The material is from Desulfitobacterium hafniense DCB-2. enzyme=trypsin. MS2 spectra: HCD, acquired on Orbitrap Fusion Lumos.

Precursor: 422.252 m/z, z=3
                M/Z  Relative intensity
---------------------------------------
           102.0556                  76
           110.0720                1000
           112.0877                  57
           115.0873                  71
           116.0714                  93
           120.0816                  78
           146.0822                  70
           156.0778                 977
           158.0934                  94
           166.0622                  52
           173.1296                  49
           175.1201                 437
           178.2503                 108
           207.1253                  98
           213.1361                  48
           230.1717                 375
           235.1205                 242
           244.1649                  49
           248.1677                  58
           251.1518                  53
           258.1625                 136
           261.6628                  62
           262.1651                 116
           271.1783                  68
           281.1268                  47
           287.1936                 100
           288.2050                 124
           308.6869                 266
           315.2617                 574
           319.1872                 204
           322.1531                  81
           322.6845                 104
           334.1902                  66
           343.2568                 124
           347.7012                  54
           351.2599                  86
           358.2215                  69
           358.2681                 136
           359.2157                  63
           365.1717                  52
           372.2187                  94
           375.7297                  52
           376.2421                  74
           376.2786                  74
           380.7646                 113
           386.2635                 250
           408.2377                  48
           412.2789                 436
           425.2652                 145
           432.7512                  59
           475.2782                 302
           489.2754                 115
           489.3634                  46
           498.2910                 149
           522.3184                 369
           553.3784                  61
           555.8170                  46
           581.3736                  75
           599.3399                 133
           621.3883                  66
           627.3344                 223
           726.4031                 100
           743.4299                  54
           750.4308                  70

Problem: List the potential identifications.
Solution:
1. (tmt)-EREVPHLR (prob. 99%)

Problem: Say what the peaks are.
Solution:
m/z 110.0720: imm(H)
m/z 175.1201: y1
m/z 230.1717: tag ion
m/z 522.3184: y4
m/z 627.3344: b3-NH3
m/z 498.2910: b2-NH3
m/z 425.2652: y3
m/z 258.1625: b2++
m/z 288.2050: y2
m/z 489.2754: b6++
m/z 322.6845: b3++
m/z 726.4031: b4-NH3
m/z 158.0934: y1-NH3
m/z 372.2187: b4++
m/z 102.0556: imm(E)
m/z 750.4308: y6
m/z 271.1783: y2-NH3
m/z 621.3883: y5
m/z 334.1902: int. VPH
m/z 359.2157: b1
m/z 261.6628: y4++
m/z 112.0877: imm(R-NH3)
m/z 743.4299: b4
m/z 408.2377: y3-NH3
m/z 213.1361: y3++